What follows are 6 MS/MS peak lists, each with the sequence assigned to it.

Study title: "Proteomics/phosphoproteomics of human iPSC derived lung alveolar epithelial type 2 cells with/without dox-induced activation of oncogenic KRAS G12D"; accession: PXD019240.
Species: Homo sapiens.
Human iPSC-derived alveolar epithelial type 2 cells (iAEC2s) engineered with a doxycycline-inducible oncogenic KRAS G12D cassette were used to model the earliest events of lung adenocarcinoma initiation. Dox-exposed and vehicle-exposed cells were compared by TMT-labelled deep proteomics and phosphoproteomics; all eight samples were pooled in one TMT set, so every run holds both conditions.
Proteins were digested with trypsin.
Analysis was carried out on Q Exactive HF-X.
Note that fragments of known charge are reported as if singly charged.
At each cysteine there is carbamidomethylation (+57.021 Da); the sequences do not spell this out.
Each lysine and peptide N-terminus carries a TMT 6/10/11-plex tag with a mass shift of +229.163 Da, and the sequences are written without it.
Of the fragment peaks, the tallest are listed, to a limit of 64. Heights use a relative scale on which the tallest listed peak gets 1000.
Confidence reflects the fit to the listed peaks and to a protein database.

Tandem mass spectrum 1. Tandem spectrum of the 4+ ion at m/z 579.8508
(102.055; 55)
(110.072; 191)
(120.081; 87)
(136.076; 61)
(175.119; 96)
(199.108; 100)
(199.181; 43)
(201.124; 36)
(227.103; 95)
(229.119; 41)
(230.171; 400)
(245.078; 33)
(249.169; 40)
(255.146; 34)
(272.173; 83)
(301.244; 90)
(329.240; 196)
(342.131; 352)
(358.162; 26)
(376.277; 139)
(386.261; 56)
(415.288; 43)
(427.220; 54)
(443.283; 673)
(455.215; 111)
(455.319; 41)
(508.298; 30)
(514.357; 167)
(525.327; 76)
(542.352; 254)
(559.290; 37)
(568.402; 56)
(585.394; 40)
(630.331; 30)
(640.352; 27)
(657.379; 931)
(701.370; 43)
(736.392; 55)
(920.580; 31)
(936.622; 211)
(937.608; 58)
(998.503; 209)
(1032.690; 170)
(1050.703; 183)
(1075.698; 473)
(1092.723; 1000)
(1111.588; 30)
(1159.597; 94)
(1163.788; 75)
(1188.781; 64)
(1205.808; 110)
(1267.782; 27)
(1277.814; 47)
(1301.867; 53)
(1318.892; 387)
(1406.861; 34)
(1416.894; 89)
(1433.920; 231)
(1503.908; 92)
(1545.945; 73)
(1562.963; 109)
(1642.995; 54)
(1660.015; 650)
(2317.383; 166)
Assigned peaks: 175.119 [y(1) +R] | 272.173 [y(2) +P] | 525.327 [y(4) +PR] | 1092.723 [y(7) +PKL] | 1205.808 [y(8) +I] | 1318.892 [y(9) +L] | 1433.920 [y(10) +D] | 1562.963 [y(11) +E] | 1660.015 [y(12) +P] | 329.240 [b(1) +V] | 443.283 [b(2) +N] | 542.352 [b(3) +V] | 657.379 [b(4) +D] | 998.503 [b(7) +PED] | 1111.588 [b(8) +L] | 255.146 [y(2)-NH3] | 508.298 [y(4)-NH3] | 1075.698 [y(7)-NH3] | 1188.781 [y(8)-NH3] | 1301.867 [y(9)-NH3] | 1416.894 [y(10)-NH3] | 1545.945 [y(11)-NH3] | 1642.995 [y(12)-NH3] | 640.352 [b(4)-NH3] | 301.244 [a(1)] | 415.288 [a(2)] | 514.357 [a(3)] | 199.108 [internal PE-CO] | 201.124 [internal DL-CO] | 227.103 [internal PE] | 229.119 [internal DL] | 245.078 [internal ED] | 342.131 [internal DPE] | 358.162 [internal EDL] | 455.215 [internal PEDL] | 455.319 [internal PK] | 568.402 [internal IPK] | 102.055 [imm E] | 230.171 [whole tag]
Peptide matches: {"VNVDPEDLIPKLPRPR": "99%"}
Protein: Ribosome biogenesis protein BOP1 (BOP1, Q14137); Location: 381-396; Observed mass: 2315.374 Da

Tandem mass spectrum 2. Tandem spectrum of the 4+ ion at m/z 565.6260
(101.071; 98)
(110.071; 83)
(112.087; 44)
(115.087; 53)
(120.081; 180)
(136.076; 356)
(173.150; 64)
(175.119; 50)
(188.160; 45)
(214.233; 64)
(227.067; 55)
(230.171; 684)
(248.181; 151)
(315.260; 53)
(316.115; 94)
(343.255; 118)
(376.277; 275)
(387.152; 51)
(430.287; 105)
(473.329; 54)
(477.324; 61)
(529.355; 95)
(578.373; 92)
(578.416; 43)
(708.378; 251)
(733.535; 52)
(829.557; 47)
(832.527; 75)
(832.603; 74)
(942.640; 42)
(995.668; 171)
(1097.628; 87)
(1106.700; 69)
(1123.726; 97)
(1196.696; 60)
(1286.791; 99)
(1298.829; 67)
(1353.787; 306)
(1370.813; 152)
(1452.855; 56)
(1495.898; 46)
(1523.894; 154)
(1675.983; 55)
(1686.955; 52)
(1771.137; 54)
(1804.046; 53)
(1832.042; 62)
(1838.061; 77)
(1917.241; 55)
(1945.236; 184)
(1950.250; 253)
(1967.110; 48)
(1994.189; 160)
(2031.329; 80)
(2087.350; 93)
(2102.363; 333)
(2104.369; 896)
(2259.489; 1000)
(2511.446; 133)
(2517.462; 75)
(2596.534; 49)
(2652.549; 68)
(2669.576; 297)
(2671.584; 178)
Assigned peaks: 376.277 [y(1) +K] | 1917.241 [y(10)] | 343.255 [b(1) +L] | 829.557 [b(3) +EK] | 942.640 [b(4) +L] | 1771.137 [b(9)] | 315.260 [a(1)] | 2259.489 [precursor] | 101.071 [imm Q] | 230.171 [whole tag]
Peptide matches: {"LEKLLTKEQLK": "90%"}
Protein: Serpin H1 (SERPINH1, P50454); Location: 281-291; Observed mass: 2258.475 Da

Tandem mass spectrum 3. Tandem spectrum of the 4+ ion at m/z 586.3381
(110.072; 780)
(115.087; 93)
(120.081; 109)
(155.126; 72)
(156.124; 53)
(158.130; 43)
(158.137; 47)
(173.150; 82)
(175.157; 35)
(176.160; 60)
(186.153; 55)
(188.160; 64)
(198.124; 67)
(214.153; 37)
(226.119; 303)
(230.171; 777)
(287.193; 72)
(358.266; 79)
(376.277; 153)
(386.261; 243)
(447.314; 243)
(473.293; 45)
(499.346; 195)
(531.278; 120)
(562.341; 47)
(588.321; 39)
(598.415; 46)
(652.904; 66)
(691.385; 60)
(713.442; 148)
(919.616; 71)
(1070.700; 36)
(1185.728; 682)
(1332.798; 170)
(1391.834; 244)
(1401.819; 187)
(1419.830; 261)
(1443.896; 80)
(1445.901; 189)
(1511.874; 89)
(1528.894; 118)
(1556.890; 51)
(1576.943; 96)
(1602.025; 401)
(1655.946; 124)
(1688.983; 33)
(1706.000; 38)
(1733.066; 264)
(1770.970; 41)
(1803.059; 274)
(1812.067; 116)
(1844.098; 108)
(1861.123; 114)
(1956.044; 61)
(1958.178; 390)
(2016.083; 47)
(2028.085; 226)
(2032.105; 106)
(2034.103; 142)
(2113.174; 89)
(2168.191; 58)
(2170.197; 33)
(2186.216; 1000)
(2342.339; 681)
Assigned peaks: 376.277 [y(1) +K] | 919.616 [y(3) +WK] | 1812.067 [y(8)] | 531.278 [b(2) +WD] | 358.266 [y(1)-H2O] | 2342.339 [precursor] | 230.171 [whole tag]
Peptide matches: {"WDYEKNEWKK": "90%"}
Protein: Cytochrome c oxidase subunit 4 isoform 1, mitochondrial (COX4I1, P13073); Location: 160-169; Observed mass: 2341.323 Da

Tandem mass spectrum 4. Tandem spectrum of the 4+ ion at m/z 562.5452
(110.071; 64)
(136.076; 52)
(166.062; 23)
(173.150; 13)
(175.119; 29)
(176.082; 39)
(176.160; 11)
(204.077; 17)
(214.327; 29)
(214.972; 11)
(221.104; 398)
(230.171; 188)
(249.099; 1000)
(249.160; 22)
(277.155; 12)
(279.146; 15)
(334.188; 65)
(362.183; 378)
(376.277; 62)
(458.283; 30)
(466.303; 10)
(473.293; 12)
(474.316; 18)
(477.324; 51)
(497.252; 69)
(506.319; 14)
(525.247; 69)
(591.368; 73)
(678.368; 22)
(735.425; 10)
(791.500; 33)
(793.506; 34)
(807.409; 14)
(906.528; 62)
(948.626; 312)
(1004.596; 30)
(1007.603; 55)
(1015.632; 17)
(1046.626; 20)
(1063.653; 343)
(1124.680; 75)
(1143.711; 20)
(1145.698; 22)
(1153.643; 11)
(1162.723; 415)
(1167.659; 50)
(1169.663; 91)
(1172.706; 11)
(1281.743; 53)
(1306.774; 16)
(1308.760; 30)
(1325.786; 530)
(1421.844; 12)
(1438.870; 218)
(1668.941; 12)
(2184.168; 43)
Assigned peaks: 175.119 [y(1) +R] | 1015.632 [y(6)] | 458.283 [b(2) +ID] | 678.368 [b(4) +YG] | 807.409 [b(5) +E] | 136.076 [imm Y] | 230.171 [whole tag]
Peptide matches: {"IDYGEYM(+15.99)DKNNVRR": "90%"}
Protein: Single-stranded DNA-binding protein, mitochondrial (SSBP1, Q04837); Location: 114-127; Observed mass: 2246.152 Da

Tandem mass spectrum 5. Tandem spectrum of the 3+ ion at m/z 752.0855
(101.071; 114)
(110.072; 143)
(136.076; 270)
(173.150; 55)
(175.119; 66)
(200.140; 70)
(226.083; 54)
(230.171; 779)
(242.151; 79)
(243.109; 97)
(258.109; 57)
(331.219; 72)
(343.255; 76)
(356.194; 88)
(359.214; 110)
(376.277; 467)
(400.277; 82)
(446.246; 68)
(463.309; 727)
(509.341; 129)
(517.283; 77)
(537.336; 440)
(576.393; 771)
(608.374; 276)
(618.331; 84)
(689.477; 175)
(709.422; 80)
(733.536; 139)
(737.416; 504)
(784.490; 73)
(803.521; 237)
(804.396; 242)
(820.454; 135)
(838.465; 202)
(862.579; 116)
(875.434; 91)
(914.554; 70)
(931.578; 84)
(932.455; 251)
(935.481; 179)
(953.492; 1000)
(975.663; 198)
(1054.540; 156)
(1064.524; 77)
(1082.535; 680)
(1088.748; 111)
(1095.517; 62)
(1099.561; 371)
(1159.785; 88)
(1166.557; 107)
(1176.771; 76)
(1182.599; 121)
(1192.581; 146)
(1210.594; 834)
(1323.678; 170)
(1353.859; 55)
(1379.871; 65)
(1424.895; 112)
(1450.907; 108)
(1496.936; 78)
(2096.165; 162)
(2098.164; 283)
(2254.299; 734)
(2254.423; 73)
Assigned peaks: 376.277 [y(1) +K] | 463.309 [y(2) +S] | 576.393 [y(3) +I] | 689.477 [y(4) +I] | 803.521 [y(5) +N] | 931.578 [y(6) +Q] | 343.255 [b(1) +L] | 400.277 [b(2) +G] | 537.336 [b(3) +H] | 608.374 [b(4) +A] | 737.416 [b(5) +E] | 838.465 [b(6) +T] | 953.492 [b(7) +D] | 1082.535 [b(8) +E] | 1210.594 [b(9) +Q] | 1323.678 [b(10) +L] | 914.554 [y(6)-NH3] | 820.454 [b(6)-H2O] | 935.481 [b(7)-H2O] | 1064.524 [b(8)-H2O] | 1192.581 [b(9)-H2O] | 509.341 [a(3)] | 709.422 [a(5)] | 1054.540 [a(8)] | 1182.599 [a(9)] | 242.151 [internal QL] | 243.109 [internal QN] | 258.109 [internal EQ] | 356.194 [internal LQN] | 101.071 [imm Q] | 110.072 [imm H] | 230.171 [whole tag]
Peptide matches: {"LGHAETDEQLQNIISK": "99%"}
Protein: Proteasome adapter and scaffold protein ECM29 (ECPAS, Q5VYK3); Location: 23-38; Observed mass: 2253.235 Da

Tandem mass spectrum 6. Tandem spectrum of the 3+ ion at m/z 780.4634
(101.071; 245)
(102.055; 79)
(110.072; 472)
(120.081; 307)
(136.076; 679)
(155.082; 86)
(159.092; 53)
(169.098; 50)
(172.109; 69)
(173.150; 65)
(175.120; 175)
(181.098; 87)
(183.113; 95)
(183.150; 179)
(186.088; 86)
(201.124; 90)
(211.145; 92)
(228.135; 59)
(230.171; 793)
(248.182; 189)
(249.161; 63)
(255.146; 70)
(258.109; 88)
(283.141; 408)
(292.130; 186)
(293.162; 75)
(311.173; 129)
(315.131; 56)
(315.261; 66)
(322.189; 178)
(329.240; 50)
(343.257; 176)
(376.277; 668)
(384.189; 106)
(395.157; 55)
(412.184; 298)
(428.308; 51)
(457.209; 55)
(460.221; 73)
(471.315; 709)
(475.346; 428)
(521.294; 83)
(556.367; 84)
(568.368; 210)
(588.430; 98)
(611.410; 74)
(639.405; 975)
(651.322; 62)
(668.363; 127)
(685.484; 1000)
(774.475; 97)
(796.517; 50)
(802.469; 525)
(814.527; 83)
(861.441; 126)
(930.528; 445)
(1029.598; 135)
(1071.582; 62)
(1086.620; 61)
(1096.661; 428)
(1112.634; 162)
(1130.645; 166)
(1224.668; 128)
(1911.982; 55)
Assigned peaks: 376.277 [y(1) +K] | 475.346 [y(2) +V] | 588.430 [y(3) +I] | 685.484 [y(4) +P] | 814.527 [y(5) +E] | 1096.661 [y(8) +PGQ] | 343.257 [b(1) +L] | 471.315 [b(2) +Q] | 568.368 [b(3) +P] | 639.405 [b(4) +A] | 802.469 [b(5) +Y] | 930.528 [b(6) +Q] | 1029.598 [b(7) +V] | 1130.645 [b(8) +T] | 796.517 [y(5)-H2O] | 1112.634 [b(8)-H2O] | 315.261 [a(1)] | 611.410 [a(4)] | 774.475 [a(5)] | 155.082 [internal PG] | 169.098 [internal PA] | 183.113 [internal VT-H2O] | 183.150 [internal LP-CO] | 186.088 [internal GQ] | 201.124 [internal VT] | 211.145 [internal LP] | 228.135 [internal QV] | 258.109 [internal QE] | 283.141 [internal PGQ] | 292.130 [internal YQ] | 315.131 [internal GQE] | 412.184 [internal PGQE] | 460.221 [internal QPAY] | 101.071 [imm Q] | 102.055 [imm E] | 136.076 [imm Y] | 230.171 [whole tag]
Peptide matches: {"LQPAYQVTLPGQEPIVK": "99%"}
Protein: Eukaryotic translation initiation factor 2D (EIF2D, P41214); Location: 468-484; Observed mass: 2338.368 Da